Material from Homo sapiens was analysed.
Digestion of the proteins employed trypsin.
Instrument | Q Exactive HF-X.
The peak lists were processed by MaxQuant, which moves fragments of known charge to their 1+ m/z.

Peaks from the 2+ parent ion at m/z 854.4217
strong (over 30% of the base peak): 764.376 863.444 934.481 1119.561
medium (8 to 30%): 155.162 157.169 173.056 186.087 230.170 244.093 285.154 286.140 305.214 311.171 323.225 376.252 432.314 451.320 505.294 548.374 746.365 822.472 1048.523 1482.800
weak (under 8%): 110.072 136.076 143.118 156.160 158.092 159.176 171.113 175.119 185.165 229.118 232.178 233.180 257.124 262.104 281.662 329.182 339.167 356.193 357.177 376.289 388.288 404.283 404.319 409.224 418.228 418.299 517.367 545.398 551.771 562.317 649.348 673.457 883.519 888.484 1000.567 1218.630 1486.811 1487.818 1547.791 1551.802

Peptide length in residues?
15 residues in total.

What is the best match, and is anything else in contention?
[TMTpro]-AEGSDVANAVLDGAD
Conf.: firm

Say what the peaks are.
VA-CO internal 143.12
AN-CO internal 158.09
VA internal 171.11
DG internal 173.06
AN internal 186.09
LD internal 229.12
y3-H2O 244.09
ANA internal 257.12
y3 262.10
VAN internal 285.15
DVA internal 286.14
intact tag 305.21
VANA internal 356.19
LDGA internal 357.18
b1 376.25
b2 505.29
b3 562.32
b4 649.35
b5-H2O 746.37
b5 764.38
b6 863.44
b7 934.48
b8 1048.52
b9 1119.56
b10 1218.63

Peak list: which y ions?
y3.